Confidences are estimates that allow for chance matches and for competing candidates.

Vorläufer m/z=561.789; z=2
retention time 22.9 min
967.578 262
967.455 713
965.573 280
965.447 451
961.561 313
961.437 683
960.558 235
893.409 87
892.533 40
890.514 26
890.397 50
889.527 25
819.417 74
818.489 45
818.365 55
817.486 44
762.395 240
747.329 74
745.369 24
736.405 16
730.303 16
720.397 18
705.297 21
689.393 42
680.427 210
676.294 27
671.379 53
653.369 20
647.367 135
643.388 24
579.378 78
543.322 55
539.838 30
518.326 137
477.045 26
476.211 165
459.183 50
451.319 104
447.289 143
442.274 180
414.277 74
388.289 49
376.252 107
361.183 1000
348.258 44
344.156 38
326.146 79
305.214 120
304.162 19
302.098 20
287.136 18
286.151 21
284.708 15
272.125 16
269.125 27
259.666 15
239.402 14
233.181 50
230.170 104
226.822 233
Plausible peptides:
#1 (+304.21)-AAAEDGER | 99%
Mods: a TMTpro tag on the N-terminus
Monoisotopic mass: 1121.5638 Da
Bond coverage: 6 of 7
From protein: Chemotaxis protein (Bd0663, Q6MQ24)
Protein's organism: Bdellovibrio bacteriovorus
Measured neutral mass: 1121.563 Da
Interpreted peaks: AAE internal = 272.125, y2-H2O = 286.151, y2-NH3 = 287.136, EDG internal = 302.098, y2 = 304.162, tag ion = 305.214, y3-NH3 = 344.156, a1 = 348.258, y3 = 361.183, b1 = 376.252, b2 = 447.289, y4-NH3 = 459.183, y4 = 476.211, b3 = 518.326, b4 = 647.367, y6 = 676.294, y7-NH3 = 730.303, y7 = 747.329, b5 = 762.395, b6 = 819.417

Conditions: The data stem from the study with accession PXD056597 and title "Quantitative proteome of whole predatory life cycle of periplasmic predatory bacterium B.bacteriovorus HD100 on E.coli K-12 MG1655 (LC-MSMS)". The sample was prepared from Bdellovibrio bacteriovorus HD100. The digestion used trypsin. These spectra were measured on Orbitrap Fusion Lumos.